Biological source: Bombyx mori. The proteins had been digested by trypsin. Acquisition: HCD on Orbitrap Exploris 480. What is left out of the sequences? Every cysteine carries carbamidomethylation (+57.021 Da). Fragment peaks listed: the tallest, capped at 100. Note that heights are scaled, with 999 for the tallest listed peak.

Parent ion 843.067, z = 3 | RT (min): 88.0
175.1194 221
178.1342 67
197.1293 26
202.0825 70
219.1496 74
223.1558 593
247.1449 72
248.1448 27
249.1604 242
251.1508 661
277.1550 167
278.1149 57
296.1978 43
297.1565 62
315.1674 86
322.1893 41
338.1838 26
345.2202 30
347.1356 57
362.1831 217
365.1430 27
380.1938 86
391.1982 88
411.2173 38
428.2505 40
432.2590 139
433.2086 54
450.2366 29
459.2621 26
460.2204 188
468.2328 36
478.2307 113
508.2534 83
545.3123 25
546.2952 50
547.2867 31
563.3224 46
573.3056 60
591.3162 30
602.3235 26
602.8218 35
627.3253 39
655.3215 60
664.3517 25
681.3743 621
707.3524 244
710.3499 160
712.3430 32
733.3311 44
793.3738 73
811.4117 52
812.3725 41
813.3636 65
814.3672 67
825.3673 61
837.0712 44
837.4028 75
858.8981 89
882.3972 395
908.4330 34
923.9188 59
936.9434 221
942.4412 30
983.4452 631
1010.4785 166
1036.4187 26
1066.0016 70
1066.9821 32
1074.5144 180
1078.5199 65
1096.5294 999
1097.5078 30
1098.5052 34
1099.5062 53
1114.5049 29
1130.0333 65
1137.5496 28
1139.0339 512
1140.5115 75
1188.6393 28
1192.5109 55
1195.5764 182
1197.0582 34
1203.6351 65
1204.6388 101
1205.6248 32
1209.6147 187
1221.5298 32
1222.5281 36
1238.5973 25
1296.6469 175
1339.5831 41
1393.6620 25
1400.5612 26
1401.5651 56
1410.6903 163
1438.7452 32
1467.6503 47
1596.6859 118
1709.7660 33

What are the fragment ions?
175.1194: y1 +R; 338.1838: y2 +Y; 681.3743: y5 +PVF; 707.3524: y12(2+); 793.3738: y14(2+) +GD; 858.8981: y15(2+) +M; 908.4330: y16(2+) +V; 936.9434: y17(2+) +G; 1010.4785: y18(2+) +F; 1074.5144: y19(2+) +Q; 1139.0339: y20(2+) +E; 1195.5764: y21(2+) +L; 251.1508: b2 +HL; 380.1938: b3 +E; 508.2534: b4 +Q; 655.3215: b5 +F; 712.3430: b6 +G; 811.4117: b7 +V; 1114.5049: b10 +MGD; 923.9188: b17(2+); 664.3517: y5-NH3; 1137.5496: y9-NH3; 1238.5973: y10-NH3; 1066.0016: y19-NH3(2+); 1130.0333: y20-H2O(2+); 362.1831: b3-H2O; 223.1558: a2; 627.3253: a5; 837.0712: precursor-H2O(3+); 197.1293: int PV; 219.1496: int VF-CO; 247.1449: int VF; 837.4028: precursor-H2O(3+) iso1

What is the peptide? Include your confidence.
1. HLEQFGVMGDSATAMRDPVFYR (prob. 0.99)
Further peaks fit a co-eluting peptide: LYNSILTGDYDSAVR, charge 2, m/z 843.92; its peaks: 277.1550: b2; 391.1982: b3; 432.2590: y4; 478.2307: b4; 547.2867: y5; 591.3162: b5; 710.3499: y6; 882.3972: y8; 983.4452: y9; 1096.5294: y10; 1209.6147: y11; 1296.6469: y12; 1410.6903: y13